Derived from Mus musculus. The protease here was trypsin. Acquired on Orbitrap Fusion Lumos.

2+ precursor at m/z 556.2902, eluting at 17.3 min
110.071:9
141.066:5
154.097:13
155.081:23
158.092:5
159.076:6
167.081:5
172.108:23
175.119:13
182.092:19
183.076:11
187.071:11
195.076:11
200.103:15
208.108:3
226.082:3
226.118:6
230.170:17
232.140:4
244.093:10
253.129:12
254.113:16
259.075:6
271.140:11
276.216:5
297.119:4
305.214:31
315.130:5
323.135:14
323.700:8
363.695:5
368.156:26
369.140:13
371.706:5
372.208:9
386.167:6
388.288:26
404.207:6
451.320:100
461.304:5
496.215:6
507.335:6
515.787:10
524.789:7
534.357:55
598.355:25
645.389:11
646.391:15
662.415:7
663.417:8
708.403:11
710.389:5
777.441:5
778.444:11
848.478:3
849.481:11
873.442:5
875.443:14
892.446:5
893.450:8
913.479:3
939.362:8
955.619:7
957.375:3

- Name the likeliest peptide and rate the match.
    QAADQM[Oxidation]K[TMTpro]: 0.99

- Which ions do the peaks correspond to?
  172.108 is a2; 182.092 is b2-H2O; 183.076 is b2-NH3; 200.103 is b2; 253.129 is b3-H2O; 254.113 is b3-NH3; 271.140 is b3; 305.214 is tag ion; 315.130 is internal-ADQ; 368.156 is b4-H2O; 369.140 is b4-NH3; 386.167 is b4; 451.320 is y1; 496.215 is b5-H2O; 534.357 is y2-CH4SO; 598.355 is y2; 662.415 is y3-CH4SO; 708.403 is y3-H2O; 777.441 is y4-CH4SO; 848.478 is y5-CH4SO

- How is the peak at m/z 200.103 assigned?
  m/z 200.103 corresponds to b2, i.e. the first 2 residues (QA), charge 1+.

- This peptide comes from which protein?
  Radixin (Rdx, P26043), residues 406 to 412.

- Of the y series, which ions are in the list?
  y1 and y2.